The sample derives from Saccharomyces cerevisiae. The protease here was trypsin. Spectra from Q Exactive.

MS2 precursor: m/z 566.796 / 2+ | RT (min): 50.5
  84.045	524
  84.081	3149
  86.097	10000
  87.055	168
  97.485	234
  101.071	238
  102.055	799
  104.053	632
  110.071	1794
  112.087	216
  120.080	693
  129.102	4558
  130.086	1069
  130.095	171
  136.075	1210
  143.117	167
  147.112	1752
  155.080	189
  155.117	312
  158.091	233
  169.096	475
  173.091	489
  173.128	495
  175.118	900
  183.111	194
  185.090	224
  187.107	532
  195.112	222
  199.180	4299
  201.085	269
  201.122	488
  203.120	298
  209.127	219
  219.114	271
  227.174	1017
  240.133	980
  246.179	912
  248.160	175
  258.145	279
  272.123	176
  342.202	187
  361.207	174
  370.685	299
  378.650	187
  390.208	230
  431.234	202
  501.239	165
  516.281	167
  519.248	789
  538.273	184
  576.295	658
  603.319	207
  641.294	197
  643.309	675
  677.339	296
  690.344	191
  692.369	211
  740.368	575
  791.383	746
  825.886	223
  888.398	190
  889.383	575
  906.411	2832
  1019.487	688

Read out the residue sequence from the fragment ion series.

Precursor at m/z 566.796 and 2+, hence neutral mass 1131.577 Da.

The y-ion series, read from the C-terminus, with a start of 19.018 (water plus a proton):
y1 147.112: +128.094 = K
y2 246.179: +99.067 = V
y3 361.207: +115.028 = D
y5 576.295: +215.088 = a gap that may be N + T, or Q + S (this step gives no order)
y6 677.339: +101.044 = T
y7 791.383: +114.044 = N
y8 906.411: +115.028 = D
y9 1019.487: +113.076 = L/I
Last y ion to whole peptide (MH+): 113.10 = L/I

b series read N-terminus first; origin at a proton (1.007):
b2 227.174: +226.167 = tentatively L/I + L/I
b3 342.202: +115.028 = D

Result: LLDNT<gap 215.088>DVK, incomplete where a mass is shown. Mass does not tell L from I, so L stands for either.

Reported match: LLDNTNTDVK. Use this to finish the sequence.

215.088: NT, 215.091 by calculation
Total: 1131.577 Da calculated, 1131.577 Da from the precursor.

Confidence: near certain, 99%
Fragment annotation: 84.081 is imm K-NH3; 86.097 is imm L/I; 87.055 is imm N; 129.102 is y(1)-H2O; 130.086 is y(1)-NH3; 147.112 is y(1); 199.180 is a(2); 227.174 is b(2); 246.179 is y(2); 342.202 is b(3); 361.207 is y(3); 501.239 is y(9)-H2O^2+; 576.295 is y(5); 677.339 is y(6); 791.383 is y(7); 888.398 is y(8)-H2O; 889.383 is y(8)-NH3; 906.411 is y(8); 1019.487 is y(9)